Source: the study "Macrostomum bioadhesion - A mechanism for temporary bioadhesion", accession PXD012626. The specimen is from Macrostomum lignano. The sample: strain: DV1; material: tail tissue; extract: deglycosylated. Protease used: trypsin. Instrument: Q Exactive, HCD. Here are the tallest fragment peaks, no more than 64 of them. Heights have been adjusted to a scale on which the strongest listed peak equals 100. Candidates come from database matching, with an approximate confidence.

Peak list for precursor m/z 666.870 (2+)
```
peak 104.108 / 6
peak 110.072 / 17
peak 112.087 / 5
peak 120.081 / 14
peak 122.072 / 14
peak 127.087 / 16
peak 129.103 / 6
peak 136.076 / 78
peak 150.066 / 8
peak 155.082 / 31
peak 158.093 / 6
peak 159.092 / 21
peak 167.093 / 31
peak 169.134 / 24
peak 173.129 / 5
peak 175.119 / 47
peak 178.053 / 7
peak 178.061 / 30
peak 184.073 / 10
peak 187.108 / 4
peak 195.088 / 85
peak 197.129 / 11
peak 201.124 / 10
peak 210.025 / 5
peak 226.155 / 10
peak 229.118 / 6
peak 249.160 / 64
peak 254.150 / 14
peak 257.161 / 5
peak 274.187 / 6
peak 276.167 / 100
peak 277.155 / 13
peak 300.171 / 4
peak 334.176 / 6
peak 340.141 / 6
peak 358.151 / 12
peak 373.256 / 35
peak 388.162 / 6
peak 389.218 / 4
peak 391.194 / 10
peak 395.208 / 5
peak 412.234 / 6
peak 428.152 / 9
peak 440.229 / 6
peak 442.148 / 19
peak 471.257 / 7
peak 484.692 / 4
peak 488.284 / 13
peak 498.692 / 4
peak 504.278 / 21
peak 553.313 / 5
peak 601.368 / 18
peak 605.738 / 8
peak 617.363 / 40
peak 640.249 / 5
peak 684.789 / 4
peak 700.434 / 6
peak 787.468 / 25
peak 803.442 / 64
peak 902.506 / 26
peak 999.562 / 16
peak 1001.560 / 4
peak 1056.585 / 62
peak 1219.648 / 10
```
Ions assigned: 276.167 (y2), 136.076 (immonium Y), 803.442 (y6), 249.160 (a2), 1056.585 (y9), 175.119 (y1), 617.363 (y5), 155.082 (int GP), 902.506 (y7), 169.134 (int PV-28), 159.092 (immonium W), 504.278 (y4), 127.087 (int GP-28), 999.562 (y8), 254.150 (int GPV), 277.155 (b2), 197.129 (int PV), 1219.648 (y10), 391.194 (y3), 201.124 (int LD-28), 158.093 (y1-17), 334.176 (b3), 229.118 (int LD), 440.229 (int GPVW), 112.087 (immonium R-17), 300.171 (int WL)
Leading candidate: LYGPVWLLDTR (almost certain, 99%)
Modified residues: none | Molecular formula: C64H97N15O16 | Calculated monoisotopic mass: 1331.7238 Da | Matched intensity: 60% | Measured neutral mass: 1331.725 Da